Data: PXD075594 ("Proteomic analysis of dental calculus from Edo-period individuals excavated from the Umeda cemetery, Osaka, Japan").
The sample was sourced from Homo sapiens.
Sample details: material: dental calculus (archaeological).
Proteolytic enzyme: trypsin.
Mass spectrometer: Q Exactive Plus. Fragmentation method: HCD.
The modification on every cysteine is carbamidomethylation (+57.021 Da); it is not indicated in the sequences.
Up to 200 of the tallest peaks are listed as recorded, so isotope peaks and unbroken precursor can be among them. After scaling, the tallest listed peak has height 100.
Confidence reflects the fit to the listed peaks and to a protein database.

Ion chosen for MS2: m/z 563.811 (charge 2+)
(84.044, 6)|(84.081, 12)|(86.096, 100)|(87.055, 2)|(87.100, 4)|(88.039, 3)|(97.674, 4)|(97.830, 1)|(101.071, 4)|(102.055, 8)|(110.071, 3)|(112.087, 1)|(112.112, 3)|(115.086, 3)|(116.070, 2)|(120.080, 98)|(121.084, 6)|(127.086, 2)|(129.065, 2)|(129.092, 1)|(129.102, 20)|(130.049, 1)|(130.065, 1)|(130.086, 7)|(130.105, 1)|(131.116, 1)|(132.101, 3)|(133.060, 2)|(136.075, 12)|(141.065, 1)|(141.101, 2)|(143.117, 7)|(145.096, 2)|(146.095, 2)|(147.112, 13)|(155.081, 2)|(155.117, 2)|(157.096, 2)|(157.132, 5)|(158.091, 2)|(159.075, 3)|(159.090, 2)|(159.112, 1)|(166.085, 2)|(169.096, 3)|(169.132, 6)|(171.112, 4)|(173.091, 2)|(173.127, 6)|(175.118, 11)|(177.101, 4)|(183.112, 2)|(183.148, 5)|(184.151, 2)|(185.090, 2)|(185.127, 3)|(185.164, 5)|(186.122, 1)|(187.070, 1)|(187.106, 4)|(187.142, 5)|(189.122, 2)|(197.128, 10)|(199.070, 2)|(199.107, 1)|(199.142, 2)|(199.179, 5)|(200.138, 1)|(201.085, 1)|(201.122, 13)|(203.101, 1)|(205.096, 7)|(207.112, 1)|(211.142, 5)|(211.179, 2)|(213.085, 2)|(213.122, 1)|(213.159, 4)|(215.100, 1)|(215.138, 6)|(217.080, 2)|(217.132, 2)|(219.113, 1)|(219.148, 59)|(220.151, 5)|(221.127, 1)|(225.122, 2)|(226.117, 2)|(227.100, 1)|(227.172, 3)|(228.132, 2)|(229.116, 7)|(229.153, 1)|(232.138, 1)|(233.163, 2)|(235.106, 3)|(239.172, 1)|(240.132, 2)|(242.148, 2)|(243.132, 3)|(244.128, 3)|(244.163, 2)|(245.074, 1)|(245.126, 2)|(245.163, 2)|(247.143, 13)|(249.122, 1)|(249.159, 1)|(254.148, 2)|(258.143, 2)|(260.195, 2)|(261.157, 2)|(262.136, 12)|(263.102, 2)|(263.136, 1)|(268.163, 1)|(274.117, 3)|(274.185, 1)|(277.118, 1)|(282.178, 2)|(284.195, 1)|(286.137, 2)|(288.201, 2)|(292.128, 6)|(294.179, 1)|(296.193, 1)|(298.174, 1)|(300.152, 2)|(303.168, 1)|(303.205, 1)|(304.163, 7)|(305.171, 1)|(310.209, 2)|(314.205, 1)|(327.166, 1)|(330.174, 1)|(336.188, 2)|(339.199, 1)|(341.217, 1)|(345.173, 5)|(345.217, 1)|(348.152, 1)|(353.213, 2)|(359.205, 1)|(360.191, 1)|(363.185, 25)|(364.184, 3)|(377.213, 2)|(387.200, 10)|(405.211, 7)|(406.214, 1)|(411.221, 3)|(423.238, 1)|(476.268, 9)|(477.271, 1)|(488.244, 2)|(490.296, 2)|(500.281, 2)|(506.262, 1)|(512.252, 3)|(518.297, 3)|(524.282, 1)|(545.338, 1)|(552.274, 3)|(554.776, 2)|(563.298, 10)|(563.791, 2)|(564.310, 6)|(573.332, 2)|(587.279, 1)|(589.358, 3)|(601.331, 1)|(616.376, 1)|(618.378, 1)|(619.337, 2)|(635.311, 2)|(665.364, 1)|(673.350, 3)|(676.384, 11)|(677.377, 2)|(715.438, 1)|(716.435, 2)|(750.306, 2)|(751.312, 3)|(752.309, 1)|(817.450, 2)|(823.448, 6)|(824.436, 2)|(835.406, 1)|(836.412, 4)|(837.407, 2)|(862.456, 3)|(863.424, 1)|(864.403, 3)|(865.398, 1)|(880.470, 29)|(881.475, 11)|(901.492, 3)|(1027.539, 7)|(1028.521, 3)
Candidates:
- VFGFSLITN[+0.9840]K, 0.99
PTMs: deamidation on N9 | Calculated mass: 1125.6070 Da | Intensity explained: 60% | Source protein: Purine nucleoside phosphorylase (PNP, P00491) | Location: 235-244 | Taxon: Homo sapiens | Measured neutral mass: 1125.607 Da | Residues the ladder does not order: none
Fragment annotation:
L/I immonium	86.10
F immonium	120.08
a2	219.15
y8	880.47
y3	363.19
y1-H2O	129.10
y1	147.11
b2	247.14
int(SL)	201.12
K-NH3 immonium	84.08
y2	262.14
y8 isotope	881.48
y6	676.38
int(IT-H2O)	197.13
y4	476.27
b3	304.16
y1-NH3	130.09
y9	1027.54
int(GFSL)	405.21
int(FG)	205.10
int(IT)	215.14
int(GFS)	292.13
F immonium isotope	121.08
y7	823.45
int(SL-CO)	173.13
int(LI-CO)	199.18
int(IT-CO)	187.14
a2 isotope	220.15
y3-H2O	345.17
int(FG-CO)	177.10
L/I immonium isotope	87.10
y5	589.36
int(LI)	227.17
int(GFS-H2O)	274.12
y8-H2O	862.46
y2-H2O	244.13
int(FS)	235.11
int(TN[+0.9840])	217.08
int(SL-H2O)	183.11
int(TN[+0.9840]-H2O)	199.07
int(SLI)	314.21
int(FS-CO)	207.11
int(SLI-H2O)	296.19
y4 isotope	477.27
int(GFSL) isotope	406.21